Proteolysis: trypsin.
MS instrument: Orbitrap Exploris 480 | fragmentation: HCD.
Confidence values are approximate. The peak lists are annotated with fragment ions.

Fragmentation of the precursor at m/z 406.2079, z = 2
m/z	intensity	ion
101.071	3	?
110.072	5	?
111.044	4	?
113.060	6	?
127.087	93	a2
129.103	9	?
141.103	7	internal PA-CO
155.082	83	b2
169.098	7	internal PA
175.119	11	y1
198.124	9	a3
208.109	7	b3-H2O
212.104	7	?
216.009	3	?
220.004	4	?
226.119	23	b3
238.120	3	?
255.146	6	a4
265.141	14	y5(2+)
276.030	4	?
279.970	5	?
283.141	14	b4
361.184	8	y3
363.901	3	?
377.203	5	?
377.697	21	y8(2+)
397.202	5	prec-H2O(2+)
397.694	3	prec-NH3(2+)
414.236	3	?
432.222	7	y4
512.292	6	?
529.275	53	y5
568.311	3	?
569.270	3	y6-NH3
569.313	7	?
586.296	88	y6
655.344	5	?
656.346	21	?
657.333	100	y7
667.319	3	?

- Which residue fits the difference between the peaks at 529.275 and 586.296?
  The gap amounts to 57.021; the matching residue is glycine (G) at residue mass 57.021.

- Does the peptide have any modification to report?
  No.

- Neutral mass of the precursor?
  Mass (neutral) 810.401 Da, computed as (m/z − 1.00728) × 2.

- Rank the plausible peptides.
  {"GPAGPAGER": "high, 99%"}

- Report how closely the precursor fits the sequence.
  Using the theoretical m/z of 406.2065, one obtains an error of +3.5 ppm.

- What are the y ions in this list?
  y1, y3, y4, y5, y6, y7 and y8.

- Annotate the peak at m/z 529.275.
  That's y5 at m/z 529.275, in other words the last 5 residues (PAGER), charge 1+.

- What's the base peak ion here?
  That peak, m/z 657.333, is y7: the last 7 residues (AGPAGER), charge 1+.